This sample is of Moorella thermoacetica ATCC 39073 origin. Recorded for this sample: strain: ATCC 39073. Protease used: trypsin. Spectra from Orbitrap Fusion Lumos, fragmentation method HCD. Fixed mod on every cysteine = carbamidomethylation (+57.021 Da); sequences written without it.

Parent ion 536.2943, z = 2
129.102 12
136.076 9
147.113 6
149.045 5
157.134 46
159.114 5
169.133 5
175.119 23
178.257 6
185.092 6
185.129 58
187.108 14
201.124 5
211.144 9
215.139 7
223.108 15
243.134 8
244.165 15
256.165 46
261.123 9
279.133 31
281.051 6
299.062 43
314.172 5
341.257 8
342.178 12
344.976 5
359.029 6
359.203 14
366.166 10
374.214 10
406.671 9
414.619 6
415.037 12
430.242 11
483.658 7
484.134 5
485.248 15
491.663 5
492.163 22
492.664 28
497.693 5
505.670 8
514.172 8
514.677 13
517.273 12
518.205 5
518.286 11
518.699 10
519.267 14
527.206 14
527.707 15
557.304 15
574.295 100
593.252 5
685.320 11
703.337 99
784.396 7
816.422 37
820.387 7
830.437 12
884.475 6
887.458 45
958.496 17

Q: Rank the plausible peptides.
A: {"LAALEGSAPSR": 0.99}

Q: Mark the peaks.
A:
* 175.119 = y1
* 359.203 = y3
* 430.242 = y4
* 517.273 = y5
* 574.295 = y6
* 703.337 = y7
* 816.422 = y8
* 887.458 = y9
* 958.496 = y10
* 185.129 = b2
* 256.165 = b3
* 342.178 = y3-NH3
* 157.134 = a2
* 185.092 = internal PS
* 215.139 = internal LE-CO
* 243.134 = internal LE
* 314.172 = internal ALE